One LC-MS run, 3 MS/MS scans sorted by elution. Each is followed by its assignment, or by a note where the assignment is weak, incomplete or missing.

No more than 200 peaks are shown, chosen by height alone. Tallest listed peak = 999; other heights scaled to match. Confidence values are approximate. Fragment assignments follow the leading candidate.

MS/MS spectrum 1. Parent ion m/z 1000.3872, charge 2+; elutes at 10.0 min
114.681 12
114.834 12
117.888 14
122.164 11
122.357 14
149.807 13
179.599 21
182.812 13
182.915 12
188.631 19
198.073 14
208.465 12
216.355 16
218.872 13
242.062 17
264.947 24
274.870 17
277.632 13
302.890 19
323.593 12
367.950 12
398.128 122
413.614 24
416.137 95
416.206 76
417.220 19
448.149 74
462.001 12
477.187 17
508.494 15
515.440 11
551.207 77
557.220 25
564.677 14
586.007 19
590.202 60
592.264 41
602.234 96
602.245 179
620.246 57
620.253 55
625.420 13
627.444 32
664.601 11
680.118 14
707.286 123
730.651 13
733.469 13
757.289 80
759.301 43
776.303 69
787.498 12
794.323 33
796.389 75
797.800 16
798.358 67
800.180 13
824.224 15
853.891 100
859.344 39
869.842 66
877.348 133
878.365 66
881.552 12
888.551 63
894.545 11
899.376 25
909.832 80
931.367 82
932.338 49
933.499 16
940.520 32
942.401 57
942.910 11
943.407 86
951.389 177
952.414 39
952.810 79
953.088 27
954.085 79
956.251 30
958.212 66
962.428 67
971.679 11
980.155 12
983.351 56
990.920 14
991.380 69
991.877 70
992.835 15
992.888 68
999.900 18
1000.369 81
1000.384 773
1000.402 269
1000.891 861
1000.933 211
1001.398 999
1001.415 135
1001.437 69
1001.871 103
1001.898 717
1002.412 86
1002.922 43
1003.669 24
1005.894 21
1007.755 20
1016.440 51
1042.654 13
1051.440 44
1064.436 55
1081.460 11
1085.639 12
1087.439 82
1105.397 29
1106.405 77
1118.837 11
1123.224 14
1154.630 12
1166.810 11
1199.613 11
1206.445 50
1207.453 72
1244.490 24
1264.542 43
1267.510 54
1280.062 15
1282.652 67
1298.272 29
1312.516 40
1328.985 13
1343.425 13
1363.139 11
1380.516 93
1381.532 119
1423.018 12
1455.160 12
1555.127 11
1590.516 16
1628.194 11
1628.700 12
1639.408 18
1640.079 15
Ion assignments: b5-H2O 416.14, y4 416.21, b7-H2O 602.25, b7 620.25, b8 707.29, y7 757.29, b9-H2O 776.30, b9 794.32, b10-H2O 877.35, precursor-H3PO4++ 951.39, precursor-H2O++ 991.38, precursor-H2O++ M+1 991.88, precursor++ 1000.38, precursor++ M+1 1000.89, precursor++ M+2 1001.40, y11 1105.40, y12 1206.45, y12 M+1 1207.45, b15-H2O 1312.52, y14 1380.52
Potential peptides:
1. DSGSSSVSSTSSSSSSS[+79.9663]PGDK [65%]
2. DSGSSSVSSTSSSSSS[+79.9663]SPGDK [5%]
3. DSGSSSVSSTSSSSS[+79.9663]SSPGDK [5%]
4. none of these [25%]

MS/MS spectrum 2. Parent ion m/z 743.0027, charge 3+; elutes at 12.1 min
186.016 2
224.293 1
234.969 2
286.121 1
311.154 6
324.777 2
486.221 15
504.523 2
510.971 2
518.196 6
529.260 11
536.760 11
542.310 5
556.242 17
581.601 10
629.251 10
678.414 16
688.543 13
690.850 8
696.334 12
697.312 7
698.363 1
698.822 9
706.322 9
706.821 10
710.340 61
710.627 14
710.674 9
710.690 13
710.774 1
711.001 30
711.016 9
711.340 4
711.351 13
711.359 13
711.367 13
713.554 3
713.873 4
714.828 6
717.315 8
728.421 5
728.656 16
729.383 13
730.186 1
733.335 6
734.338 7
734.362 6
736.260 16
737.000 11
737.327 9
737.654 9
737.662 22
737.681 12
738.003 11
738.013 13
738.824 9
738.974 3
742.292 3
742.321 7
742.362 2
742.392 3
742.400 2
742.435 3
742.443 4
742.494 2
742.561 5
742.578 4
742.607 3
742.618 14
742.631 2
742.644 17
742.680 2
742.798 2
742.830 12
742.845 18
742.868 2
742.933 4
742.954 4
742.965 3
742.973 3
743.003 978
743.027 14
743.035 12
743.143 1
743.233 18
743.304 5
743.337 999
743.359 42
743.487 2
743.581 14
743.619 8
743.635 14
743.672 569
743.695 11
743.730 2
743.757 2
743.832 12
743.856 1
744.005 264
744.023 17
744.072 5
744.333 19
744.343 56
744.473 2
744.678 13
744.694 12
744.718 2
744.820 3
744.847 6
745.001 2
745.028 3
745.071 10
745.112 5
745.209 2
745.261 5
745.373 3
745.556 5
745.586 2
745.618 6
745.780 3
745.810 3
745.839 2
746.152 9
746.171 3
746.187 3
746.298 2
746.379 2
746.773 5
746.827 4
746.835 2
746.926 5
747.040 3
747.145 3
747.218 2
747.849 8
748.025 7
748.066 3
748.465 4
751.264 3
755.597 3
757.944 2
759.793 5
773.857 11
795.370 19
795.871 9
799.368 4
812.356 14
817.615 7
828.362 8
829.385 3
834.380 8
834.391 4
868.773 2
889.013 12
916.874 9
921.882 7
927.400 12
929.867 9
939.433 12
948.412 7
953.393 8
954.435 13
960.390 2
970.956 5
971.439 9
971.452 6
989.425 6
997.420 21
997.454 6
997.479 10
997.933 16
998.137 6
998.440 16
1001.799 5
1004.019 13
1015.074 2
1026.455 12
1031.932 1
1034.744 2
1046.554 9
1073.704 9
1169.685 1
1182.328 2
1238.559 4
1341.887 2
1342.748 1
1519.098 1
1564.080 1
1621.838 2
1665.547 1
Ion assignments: y9++ 486.22, b10-H3PO4++ 529.26, b12++ 697.31, precursor-H3PO4+++ 710.34, precursor-H3PO4+++ M+1 710.67, y7 733.34, precursor-H2O+++ 737.00, b13-H2O++ 738.82, precursor+++ 743.00, b7 745.37, b14++ 812.36, y16-H3PO4++ 829.39, y8 834.38, y9 971.44, b18++ 997.42, b19-H2O++ 1031.93, b11-H2O 1238.56
Potential peptides:
1. LTRTSGET[+79.9663]TQTHTEPTGDSK [35%]
2. LTRTSGETT[+79.9663]QTHTEPTGDSK [35%]
3. LTRTSGETTQT[+79.9663]HTEPTGDSK [15%]
4. none of these [15%]

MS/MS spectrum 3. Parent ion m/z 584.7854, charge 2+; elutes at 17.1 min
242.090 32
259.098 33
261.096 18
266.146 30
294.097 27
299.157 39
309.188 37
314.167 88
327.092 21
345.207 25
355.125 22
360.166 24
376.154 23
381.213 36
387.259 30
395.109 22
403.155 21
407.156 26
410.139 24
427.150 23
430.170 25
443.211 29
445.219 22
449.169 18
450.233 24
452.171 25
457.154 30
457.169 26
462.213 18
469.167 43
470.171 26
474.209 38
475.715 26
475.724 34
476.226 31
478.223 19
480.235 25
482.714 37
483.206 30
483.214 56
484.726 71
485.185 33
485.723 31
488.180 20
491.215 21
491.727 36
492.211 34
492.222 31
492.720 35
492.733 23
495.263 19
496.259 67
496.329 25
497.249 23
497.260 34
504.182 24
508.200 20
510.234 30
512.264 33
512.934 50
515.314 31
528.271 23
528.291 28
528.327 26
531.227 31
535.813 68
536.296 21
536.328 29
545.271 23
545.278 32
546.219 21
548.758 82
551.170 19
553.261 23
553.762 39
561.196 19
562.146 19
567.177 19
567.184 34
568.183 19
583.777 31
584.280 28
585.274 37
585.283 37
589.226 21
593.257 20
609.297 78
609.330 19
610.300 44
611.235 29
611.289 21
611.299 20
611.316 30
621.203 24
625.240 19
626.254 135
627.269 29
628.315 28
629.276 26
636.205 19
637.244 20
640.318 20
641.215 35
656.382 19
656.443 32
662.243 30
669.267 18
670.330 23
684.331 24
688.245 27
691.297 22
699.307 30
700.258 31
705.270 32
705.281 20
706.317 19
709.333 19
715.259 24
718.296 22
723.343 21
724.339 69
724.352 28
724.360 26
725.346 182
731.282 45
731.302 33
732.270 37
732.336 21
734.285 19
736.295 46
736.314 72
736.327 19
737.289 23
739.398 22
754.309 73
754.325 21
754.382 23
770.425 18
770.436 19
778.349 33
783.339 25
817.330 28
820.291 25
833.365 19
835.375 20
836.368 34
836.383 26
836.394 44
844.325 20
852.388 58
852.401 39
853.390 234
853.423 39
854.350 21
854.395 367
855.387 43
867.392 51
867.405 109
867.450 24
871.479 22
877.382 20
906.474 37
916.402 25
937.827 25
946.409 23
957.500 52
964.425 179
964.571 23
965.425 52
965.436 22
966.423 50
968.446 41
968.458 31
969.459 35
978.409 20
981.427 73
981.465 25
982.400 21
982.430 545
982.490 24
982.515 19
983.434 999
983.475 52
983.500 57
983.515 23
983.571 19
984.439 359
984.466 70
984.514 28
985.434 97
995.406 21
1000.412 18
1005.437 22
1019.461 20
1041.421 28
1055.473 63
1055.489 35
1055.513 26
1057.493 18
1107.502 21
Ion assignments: y3 345.21, y8-H2O++ 475.72, y8-H2O++ M+1 476.23, y8++ 484.73, y5-H3PO4 528.27, y5 626.25, b6-NH3 640.32, y6-H2O 736.30, y6 754.31, y7 867.39, y9-H3PO4 957.50, y8 968.45, b9-NH3 1005.44, y9 1055.47
Potential peptides:
1. LSTIQNS[+79.9663]PTK [70%]
2. LSTIQNSPT[+79.9663]K [20%]
Probably co-isolated: AIEENNNFSK, charge 2, m/z 583.28; its peaks: y3 381.21, b4 443.21, y5 609.30, y6 723.34, y7 852.39, y8 981.43

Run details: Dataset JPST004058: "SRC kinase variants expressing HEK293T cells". Sample species: Homo sapiens. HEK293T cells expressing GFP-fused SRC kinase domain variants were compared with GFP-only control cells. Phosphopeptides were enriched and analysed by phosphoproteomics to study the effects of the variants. Sample details: strain: HEK293T; material: cell lysate; extract: TiO2 phosphopeptide enrichment; genotype: GFP only (control). Protease: trypsin.